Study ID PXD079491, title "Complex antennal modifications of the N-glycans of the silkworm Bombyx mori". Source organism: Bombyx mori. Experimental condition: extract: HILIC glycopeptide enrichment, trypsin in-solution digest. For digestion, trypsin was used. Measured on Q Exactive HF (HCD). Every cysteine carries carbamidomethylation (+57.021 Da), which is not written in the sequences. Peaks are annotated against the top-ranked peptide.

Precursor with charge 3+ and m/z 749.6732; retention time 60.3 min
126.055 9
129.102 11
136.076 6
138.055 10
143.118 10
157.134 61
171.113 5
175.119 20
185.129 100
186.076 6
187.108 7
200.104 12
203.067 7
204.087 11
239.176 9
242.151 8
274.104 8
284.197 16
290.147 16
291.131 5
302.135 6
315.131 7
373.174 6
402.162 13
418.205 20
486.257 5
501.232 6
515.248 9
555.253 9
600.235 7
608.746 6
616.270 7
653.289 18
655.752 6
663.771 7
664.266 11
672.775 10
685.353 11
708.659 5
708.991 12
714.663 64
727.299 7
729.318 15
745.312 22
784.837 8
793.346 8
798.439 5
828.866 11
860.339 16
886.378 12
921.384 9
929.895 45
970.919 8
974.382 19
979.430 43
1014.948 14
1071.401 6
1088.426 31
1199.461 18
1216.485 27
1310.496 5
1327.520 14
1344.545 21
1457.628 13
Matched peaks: none made
Peptide: not identified
Neutral mass: 2245.998 Da